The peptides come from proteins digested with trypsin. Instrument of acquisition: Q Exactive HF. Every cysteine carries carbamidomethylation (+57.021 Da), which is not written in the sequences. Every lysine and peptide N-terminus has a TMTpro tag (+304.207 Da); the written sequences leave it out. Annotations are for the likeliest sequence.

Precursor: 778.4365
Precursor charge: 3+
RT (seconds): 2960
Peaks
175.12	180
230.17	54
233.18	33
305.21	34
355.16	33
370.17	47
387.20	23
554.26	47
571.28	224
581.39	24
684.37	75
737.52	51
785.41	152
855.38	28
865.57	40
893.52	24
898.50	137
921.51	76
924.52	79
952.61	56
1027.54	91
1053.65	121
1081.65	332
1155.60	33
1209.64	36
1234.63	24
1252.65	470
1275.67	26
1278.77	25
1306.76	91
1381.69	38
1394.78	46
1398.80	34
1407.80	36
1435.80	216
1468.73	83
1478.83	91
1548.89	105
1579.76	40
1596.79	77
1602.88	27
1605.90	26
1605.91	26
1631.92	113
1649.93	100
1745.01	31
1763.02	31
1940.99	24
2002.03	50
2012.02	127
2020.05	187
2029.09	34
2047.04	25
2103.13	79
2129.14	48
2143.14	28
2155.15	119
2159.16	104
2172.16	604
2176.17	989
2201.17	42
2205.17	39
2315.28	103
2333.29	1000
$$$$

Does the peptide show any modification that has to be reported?
No, nothing to report.

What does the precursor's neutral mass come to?
With 1.00728 as the proton mass, (m/z − 1.00728) × 3 = 2332.288 Da.

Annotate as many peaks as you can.
y1 175.12, cleaved tag 305.21, internal EPQ 355.16, y3-NH3 370.17, y3 387.20, y5-NH3 554.26, y5 571.28, y6 684.37, b1 737.52, y7 785.41, b2 865.57, y8 898.50, b3 952.61, y9 1027.54, a4 1053.65, b4 1081.65, y10 1155.60, y11-H2O 1234.63, y11 1252.65, a6 1278.77, b6 1306.76, y12 1381.69, a7 1407.80, b7 1435.80, y13 1468.73, b8 1548.89, y14-NH3 1579.76, y14 1596.79, b9-H2O 1631.92, b9 1649.93, b10-H2O 1745.01, b10 1763.02, parent 2333.29

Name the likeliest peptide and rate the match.
KQSEPQEITLPSPDR [very strong]